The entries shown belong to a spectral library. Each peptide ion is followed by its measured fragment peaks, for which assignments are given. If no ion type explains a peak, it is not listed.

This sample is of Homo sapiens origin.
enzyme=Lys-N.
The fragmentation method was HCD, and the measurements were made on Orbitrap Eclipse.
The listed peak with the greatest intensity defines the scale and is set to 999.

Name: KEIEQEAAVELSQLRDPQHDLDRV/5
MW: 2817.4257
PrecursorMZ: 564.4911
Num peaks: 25
143.118 483 AV-CO internal
171.112 315 AV internal
229.118 282 VE internal
371.230 245 b3
441.220 182 b8-H2O++
490.254 642 y8++
500.270 403 b4
607.644 431 y15+++
607.977 752 y15+++ M+1
617.317 339 y5
625.814 210 y10++
628.322 432 b5
640.667 432 y16+++
664.343 435 b12++
682.351 226 y11++
746.388 298 y12++
754.387 237 y6
757.368 535 b6
789.901 891 y13++
790.402 999 y13++ M+1
828.410 243 b7
846.443 632 y14++
899.457 320 b8
910.972 824 y15++
911.463 878 b16-H2O++
Confidence: 99%

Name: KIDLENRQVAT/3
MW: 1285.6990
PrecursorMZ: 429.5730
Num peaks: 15
120.065 999 y1
173.092 296 y2-H2O
191.102 197 y2
224.176 116 b2-H2O
357.213 190 b3
400.206 80 y7-H2O++
435.246 187 b7++
470.290 200 b4
490.760 113 b8-NH3++
499.272 828 b8++
514.764 87 y9-NH3++
548.809 259 b9++
575.313 93 b10-H2O++
584.332 96 b10++
599.330 83 b5
Confidence: 99%